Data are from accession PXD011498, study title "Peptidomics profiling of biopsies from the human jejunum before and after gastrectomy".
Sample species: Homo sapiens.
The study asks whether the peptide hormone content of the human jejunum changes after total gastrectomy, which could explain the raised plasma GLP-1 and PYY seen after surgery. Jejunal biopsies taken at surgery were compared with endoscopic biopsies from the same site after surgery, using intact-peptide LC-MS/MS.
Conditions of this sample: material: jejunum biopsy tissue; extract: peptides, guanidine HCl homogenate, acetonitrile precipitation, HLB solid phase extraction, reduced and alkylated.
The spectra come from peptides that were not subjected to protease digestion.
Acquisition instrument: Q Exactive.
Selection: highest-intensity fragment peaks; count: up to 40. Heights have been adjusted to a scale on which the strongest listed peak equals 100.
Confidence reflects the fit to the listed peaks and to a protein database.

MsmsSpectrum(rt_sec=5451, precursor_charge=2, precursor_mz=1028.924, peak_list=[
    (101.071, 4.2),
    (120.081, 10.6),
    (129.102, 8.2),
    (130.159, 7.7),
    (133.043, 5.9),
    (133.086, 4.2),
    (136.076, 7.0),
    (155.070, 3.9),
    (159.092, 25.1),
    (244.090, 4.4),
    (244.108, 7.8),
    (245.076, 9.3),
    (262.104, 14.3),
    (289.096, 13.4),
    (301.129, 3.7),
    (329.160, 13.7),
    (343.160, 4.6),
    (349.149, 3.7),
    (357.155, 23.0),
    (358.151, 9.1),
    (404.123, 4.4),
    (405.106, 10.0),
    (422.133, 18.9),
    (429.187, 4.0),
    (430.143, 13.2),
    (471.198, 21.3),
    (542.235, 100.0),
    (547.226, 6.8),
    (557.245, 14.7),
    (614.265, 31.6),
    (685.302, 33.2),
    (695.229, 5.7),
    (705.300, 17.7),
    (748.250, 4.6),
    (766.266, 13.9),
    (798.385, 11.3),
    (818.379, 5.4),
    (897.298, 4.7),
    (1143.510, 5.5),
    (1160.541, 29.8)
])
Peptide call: [+42.0106]-AGWNAYIDNLMADGTC[+57.0215]QD
Estimated confidence: 99%
Not ruled out: none
Modified residues: acetylation on the N-terminus and carbamidomethylation on C16; Theoretical neutral mass: 2055.8302 Da; Bond coverage: 10 of 17
What each peak is: 262.104 -> y2 | 422.133 -> y3 | 695.229 -> y6 | 766.266 -> y7 | 897.298 -> y8 | 357.155 -> b3 | 471.198 -> b4 | 542.235 -> b5 | 705.300 -> b6 | 818.379 -> b7 | 1160.541 -> b10 | 244.090 -> y2-H2O | 245.076 -> y2-NH3 | 404.123 -> y3-H2O | 405.106 -> y3-NH3 | 748.250 -> y7-H2O | 1143.510 -> b10-NH3 | 329.160 -> a3 | 244.108 -> int(GW) | 289.096 -> int(C[+57.0215]Q) | 301.129 -> int(WN) | 343.160 -> int(IDN) | 349.149 -> int(NAY) | 358.151 -> int(GWN) | 429.187 -> int(GWNA) | 101.071 -> Imm-Q | 133.043 -> Imm-C(cam) | 136.076 -> Imm-Y | 159.092 -> Imm-W